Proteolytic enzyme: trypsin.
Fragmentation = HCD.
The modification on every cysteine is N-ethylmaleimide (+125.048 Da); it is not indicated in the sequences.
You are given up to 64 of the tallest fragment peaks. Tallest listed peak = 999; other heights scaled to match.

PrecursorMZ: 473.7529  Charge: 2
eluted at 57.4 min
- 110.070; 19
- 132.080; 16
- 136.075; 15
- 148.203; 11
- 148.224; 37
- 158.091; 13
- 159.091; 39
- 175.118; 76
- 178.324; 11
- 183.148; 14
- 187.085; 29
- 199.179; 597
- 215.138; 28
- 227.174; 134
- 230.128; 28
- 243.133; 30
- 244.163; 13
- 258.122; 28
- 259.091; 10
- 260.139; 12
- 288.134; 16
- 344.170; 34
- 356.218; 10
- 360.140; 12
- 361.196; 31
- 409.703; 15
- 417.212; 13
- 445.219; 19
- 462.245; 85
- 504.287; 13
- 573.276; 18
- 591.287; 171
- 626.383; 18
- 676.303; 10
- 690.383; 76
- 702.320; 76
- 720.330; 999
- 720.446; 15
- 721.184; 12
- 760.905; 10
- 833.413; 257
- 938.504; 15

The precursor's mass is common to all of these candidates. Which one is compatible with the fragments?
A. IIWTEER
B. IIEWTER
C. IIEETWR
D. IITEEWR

Final answer: C, IIEETWR.

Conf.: confident, 99%
Peaks accounted for:
  158.091 y1-NH3
  159.091 imm(W)
  175.118 y1
  199.179 a2
  215.138 internal IE-CO
  227.174 b2
  243.133 internal IE
  259.091 internal EE
  260.139 internal TW-CO
  288.134 internal TW
  344.170 y2-NH3
  356.218 b3
  360.140 internal EET
  361.196 y2
  417.212 y6^2
  445.219 y3-NH3
  462.245 y3
  573.276 y4-H2O
  591.287 y4
  702.320 y5-H2O
  720.330 y5
  833.413 y6